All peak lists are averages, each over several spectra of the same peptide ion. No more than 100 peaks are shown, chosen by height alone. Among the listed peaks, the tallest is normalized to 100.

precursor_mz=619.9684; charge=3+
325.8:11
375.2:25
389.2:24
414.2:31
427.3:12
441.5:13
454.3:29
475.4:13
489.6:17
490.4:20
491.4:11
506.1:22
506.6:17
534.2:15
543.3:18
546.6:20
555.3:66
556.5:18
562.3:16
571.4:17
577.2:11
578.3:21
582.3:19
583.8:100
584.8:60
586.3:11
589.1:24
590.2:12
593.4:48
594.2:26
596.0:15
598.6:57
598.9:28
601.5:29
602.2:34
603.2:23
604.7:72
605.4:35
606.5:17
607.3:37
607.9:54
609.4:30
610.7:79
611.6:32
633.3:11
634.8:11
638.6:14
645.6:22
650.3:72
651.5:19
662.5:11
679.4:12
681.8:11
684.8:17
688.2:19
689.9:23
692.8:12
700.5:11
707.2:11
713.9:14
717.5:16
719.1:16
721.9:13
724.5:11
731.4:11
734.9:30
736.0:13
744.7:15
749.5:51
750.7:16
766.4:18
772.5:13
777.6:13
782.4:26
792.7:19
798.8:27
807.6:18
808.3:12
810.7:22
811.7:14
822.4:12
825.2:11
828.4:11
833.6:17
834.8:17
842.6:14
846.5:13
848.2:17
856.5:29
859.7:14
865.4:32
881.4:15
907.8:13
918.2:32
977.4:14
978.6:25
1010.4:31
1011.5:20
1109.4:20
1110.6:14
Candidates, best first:
1. NM[Oxidation]LLM[Oxidation]FVEVVC[Carbamidomethyl]TNQK - highly likely, 90%
Modified residues: oxidation on M2, oxidation on M5 and carbamidomethylation on C11 | Species: Schizosaccharomyces pombe
Marked peaks: 375.2 (b3); 389.2 (y3); 441.5 (b7++); 490.4 (y4); 555.3 (b9++); 604.7 (b10++); 650.3 (y5); 684.8 (b11++); 749.5 (y6); 782.4 (b6); 856.5 (b14++); 881.4 (b7); 977.4 (y8); 1010.4 (b8); 1011.5 (b8 isotope); 1109.4 (b9); 1110.6 (b9 isotope)

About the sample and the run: Sample organism: Schizosaccharomyces pombe. Precursors were fragmented using CID. Low-resolution MS/MS; allow 0.5 m/z on fragment masses.